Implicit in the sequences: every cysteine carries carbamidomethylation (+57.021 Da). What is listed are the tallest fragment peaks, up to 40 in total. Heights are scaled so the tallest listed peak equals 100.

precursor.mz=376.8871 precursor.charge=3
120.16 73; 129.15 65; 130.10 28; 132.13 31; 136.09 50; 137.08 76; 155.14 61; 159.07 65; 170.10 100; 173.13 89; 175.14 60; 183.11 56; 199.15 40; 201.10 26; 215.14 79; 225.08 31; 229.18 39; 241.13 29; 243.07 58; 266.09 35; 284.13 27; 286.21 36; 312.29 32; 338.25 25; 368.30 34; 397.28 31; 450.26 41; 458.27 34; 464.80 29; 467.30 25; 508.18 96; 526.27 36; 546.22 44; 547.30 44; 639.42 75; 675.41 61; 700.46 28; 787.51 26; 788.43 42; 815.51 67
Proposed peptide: LSLDELHR(+10)K(+8)
Confidence in the match: 99%
Close rivals: none in contention
Mods: a heavy SILAC label on R8 and a heavy SILAC label on K9; Elemental formula: C36[13C]12H83N9[15N]6O15; Bonds covered: 6 of 8; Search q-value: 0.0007; Source protein: Sodium/potassium-transporting ATPase subunit alpha-1 (ATP1A1, P05023); Location: 46-54; Organism: Homo sapiens; Order not shown by the fragments: E5-L6, H7-R8
Labelled peaks:
120.16 73 = n/a; 129.15 65 = n/a; 130.10 28 = n/a; 132.13 31 = n/a; 136.09 50 = n/a; 137.08 76 = y1-H2O; 155.14 61 = y1; 159.07 65 = n/a; 170.10 100 = n/a; 173.13 89 = a2; 175.14 60 = n/a; 183.11 56 = n/a; 199.15 40 = n/a; 201.10 26 = b2; 215.14 79 = b4++; 225.08 31 = n/a; 229.18 39 = n/a; 241.13 29 = n/a; 243.07 58 = n/a; 266.09 35 = n/a; 284.13 27 = n/a; 286.21 36 = y4++ or a3; 312.29 32 = n/a; 338.25 25 = n/a; 368.30 34 = n/a; 397.28 31 = n/a; 450.26 41 = n/a; 458.27 34 = y3; 464.80 29 = y7++; 467.30 25 = n/a; 508.18 96 = y8++; 526.27 36 = n/a; 546.22 44 = n/a; 547.30 44 = n/a; 639.42 75 = n/a; 675.41 61 = n/a; 700.46 28 = y5; 787.51 26 = n/a; 788.43 42 = n/a; 815.51 67 = y6

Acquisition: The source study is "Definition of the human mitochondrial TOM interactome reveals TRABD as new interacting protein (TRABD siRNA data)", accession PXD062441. Species of origin: Homo sapiens. Recorded for this sample: strain: HEK293 Flp-In T-REx; material: whole cell lysate; medium: SILAC DMEM high glucose with 10% dialyzed FBS; time: 72 h after siRNA transfection; silac mix: TRABD siRNA versus non-targeting siRNA. Proteins were digested with trypsin. Measured on Orbitrap Ascend (HCD). Fragment m/z values are accurate only to about 0.5.